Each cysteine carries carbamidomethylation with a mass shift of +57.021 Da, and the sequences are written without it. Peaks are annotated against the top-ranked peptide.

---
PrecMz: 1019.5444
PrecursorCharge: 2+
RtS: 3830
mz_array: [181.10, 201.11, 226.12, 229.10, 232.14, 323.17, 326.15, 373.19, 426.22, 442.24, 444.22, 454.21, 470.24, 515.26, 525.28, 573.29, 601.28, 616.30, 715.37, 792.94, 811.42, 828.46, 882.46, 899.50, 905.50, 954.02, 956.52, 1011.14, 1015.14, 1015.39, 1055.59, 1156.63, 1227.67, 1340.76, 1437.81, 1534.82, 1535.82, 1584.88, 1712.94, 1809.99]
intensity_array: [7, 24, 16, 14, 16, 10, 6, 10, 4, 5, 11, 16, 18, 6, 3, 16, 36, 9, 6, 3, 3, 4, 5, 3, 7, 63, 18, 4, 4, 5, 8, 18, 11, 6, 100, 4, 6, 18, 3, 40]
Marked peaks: 232.14 is y2, 444.22 is y4, 515.26 is y5, 616.30 is y6, 715.37 is y7, 828.46 is y8, 899.50 is y9, 956.52 is y10, 1055.59 is y11, 1156.63 is y12, 1227.67 is y13, 1340.76 is y14, 1437.81 is y15, 1584.88 is y16, 792.94 is y16^2+, 1712.94 is y17, 1809.99 is y18, 905.50 is y18^2+, 954.02 is y19^2+, 229.10 is b2, 326.15 is b3, 454.21 is b4, 601.28 is b5, 811.42 is b7, 882.46 is b8, 201.11 is a2, 426.22 is a4, 573.29 is a5, 226.12 is PQ internal, 323.17 is PPQ internal, 373.19 is PQF internal, 470.24 is PPQF internal
Possible peptides:
1) MPPQFPLATVGALVTAPDGR 0.99
PTMs: none
Calculated monoisotopic mass: 2037.0717 Da
Mass error: +1.2 ppm
Matched intensity: 93%
Cleavages seen: 17 of 19
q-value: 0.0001
Species: Synechocystis sp.
Measured neutral mass: 2037.074 Da

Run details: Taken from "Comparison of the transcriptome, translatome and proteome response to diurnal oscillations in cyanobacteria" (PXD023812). In terms of species, the sample is from Synechocystis sp. PCC 6803 substr. GT-I. Enzymatic digestion was performed using trypsin. Instrument used: Q Exactive HF. Fragmentation used: HCD.